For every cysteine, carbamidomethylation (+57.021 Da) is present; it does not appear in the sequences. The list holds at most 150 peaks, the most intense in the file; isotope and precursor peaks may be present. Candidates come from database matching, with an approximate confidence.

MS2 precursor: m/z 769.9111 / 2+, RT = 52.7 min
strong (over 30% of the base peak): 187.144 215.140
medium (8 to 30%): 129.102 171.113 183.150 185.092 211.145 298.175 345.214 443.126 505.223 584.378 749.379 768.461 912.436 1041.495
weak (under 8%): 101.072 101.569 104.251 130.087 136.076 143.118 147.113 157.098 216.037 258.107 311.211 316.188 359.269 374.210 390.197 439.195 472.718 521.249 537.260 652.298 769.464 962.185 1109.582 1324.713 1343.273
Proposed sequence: TITTPLYFQEPTK
Confidence: very high
PTMs: none
Calculated monoisotopic mass: 1537.8028 Da
Error: +3.1 ppm
Matched intensity: 59%
Bond coverage: 6 of 12
From protein: Phenylalanine--tRNA ligase beta subunit (pheT, A0AA87NP38)
Precursor neutral mass: 1537.808 Da
Residues whose order the peaks leave open: T1-I2, T4-L6, F8-E10, P11-T12
Fragment ions: 101.07 = Q immonium | 129.10 = y1-18 | 130.09 = y1-17 | 136.08 = Y immonium | 147.11 = y1 | 183.15 = int. PL-28 | 187.14 = a2 | 211.15 = int. PL | 215.14 = b2 | 258.11 = int. QE | 298.18 = b3-18 | 316.19 = b3 | 345.21 = y3 | 374.21 = int. PLY | 439.20 = int. YFQ | 749.38 = y6 | 912.44 = y7

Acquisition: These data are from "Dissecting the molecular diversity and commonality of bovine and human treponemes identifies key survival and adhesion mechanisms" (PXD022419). Experimental condition: material: cell pellet. The protein sample was treated with trypsin for digestion. MS instrument: Q Exactive.